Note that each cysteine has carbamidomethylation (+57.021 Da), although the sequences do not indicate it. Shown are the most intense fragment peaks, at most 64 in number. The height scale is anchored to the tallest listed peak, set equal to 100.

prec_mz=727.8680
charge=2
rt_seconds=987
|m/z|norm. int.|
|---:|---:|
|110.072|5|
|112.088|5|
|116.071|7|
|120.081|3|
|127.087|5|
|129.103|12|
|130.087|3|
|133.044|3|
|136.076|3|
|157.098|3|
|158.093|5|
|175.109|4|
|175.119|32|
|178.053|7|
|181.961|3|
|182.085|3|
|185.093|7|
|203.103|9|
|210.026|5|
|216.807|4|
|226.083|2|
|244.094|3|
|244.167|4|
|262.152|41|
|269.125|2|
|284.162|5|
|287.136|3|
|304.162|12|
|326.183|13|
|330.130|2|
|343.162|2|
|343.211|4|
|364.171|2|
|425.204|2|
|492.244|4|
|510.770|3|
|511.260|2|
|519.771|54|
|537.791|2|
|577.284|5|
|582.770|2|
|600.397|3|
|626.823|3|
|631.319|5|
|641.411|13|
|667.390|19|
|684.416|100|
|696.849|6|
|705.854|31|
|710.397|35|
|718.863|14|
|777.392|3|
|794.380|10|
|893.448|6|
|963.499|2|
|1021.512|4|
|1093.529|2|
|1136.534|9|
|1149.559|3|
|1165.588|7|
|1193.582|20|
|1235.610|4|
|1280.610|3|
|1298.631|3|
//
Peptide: TTVDQVYRTESR
Match confidence: confident
Modified residues: none | Molecular formula: C60H99N19O23 | Calculated monoisotopic mass: 1453.7161 Da | Mass error: +3.7 ppm | Backbone bonds with an ion: 6 of 11 | Neutral mass: 1453.721 Da | Order not shown by the fragments: Q5-R8, T9-E10
Peak annotations: 519.77 y8^2; 262.15 y2; 175.12 y1; 1193.58 b10; 718.86 p-H2O^2; 794.38 y6-NH3; 1136.53 y9-NH3; 203.10 b2; 185.09 b2-H2O; 1165.59 a10; 893.45 y7-NH3; 158.09 y1-NH3; 284.16 b3-H2O; 112.09 immonium R-NH3; 631.32 y5-NH3; 577.28 y9^2; 1235.61 y10-NH3; 492.24 y4; 1021.51 y8-NH3; 175.11 a2; 244.09 internal DQ; 1280.61 b11; 510.77 y8-H2O^2; 136.08 immonium Y; 626.82 y10^2; 511.26 y8-NH3^2; 963.50 b8; 343.16 internal VDQ

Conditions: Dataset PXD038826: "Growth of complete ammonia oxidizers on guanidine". The sample originates from Candidatus Nitrospira inopinata. Protein cleavage by trypsin. Note that the data were acquired on Q Exactive HF with HCD fragmentation.